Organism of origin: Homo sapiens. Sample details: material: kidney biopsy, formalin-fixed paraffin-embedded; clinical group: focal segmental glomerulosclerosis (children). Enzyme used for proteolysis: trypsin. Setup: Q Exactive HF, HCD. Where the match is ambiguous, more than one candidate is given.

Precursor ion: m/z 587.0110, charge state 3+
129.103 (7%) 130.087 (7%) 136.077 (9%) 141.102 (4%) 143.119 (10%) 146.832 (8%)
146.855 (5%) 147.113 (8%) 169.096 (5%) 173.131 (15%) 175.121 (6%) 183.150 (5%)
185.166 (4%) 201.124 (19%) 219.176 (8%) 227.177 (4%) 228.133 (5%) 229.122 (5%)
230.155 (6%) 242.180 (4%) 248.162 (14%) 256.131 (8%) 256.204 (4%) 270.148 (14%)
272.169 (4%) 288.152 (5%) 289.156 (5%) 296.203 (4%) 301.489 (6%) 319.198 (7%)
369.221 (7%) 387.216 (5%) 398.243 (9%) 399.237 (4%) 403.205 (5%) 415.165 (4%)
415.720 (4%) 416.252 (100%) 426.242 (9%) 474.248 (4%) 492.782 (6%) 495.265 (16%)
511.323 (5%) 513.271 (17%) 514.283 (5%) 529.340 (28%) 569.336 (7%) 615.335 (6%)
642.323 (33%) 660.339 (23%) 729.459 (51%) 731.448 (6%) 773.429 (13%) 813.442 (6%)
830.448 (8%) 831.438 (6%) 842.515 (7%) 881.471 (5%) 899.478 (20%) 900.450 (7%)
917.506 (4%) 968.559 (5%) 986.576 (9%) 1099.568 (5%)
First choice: [+57.0215]-TPIGSFLGSLSLLPATK
ID confidence: leaning
Precursor neutral mass: 1758.011 Da
Annotated peaks:
129.10 → y_1-18
130.09 → y_1-17
141.10 → int(PA-28)
147.11 → y_1
169.10 → int(PA)
173.13 → int(SL-28)
201.12 → int(SL)
227.18 → int(LL)
228.13 → a_2
230.16 → y_2-18
248.16 → y_2
256.13 → b_2
270.15 → int(PAT)
319.20 → y_3
369.22 → b_3
398.24 → y_4-18
416.25 → y_4
426.24 → b_4
495.27 → b_5-18
511.32 → y_5-18
513.27 → b_5
529.34 → y_5
642.32 → b_6-18
660.34 → b_6
729.46 → y_7
773.43 → b_7
830.45 → b_8
899.48 → b_9-18
1099.57 → b_11-18